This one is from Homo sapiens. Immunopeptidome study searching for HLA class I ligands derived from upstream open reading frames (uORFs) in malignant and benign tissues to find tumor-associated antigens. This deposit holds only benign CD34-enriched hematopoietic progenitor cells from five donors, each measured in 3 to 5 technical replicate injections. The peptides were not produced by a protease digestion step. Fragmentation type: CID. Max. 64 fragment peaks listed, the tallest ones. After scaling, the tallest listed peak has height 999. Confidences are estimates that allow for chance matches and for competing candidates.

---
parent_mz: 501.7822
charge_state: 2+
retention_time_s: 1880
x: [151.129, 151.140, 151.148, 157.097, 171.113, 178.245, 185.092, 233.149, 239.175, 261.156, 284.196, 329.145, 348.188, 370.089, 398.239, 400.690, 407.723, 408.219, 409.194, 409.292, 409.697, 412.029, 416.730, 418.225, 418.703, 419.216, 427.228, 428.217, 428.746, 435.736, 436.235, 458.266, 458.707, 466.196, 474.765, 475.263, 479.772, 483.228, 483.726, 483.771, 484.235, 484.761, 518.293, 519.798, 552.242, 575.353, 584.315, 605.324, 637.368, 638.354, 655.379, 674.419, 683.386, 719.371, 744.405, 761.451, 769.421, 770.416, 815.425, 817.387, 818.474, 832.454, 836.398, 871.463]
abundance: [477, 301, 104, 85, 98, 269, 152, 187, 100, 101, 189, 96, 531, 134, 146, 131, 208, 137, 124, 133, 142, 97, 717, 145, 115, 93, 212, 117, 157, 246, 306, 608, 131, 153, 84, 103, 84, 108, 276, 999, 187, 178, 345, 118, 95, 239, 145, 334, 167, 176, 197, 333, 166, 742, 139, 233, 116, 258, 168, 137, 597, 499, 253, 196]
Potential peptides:
* GLLNSGISNK | secure
Calculated monoisotopic mass: 1001.5506 Da | Explained intensity: 33% | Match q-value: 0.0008 | Source protein: Protein PRR14L (PRR14L, Q5THK1) | Taxon: Homo sapiens | Order not shown by the fragments: G1-L2, G6-I7, N9-K10
Interpreted peaks: 719.371 y7, 416.730 y8^2, 348.188 y3, 832.454 y8, 518.293 y5, 605.324 y6, 407.723 y8-18^2, 655.379 b7, 284.196 b3, 638.354 b7-17, 815.425 y8-17, 637.368 b7-18, 398.239 b4, 408.219 y8-17^2, 261.156 y2, 171.113 b2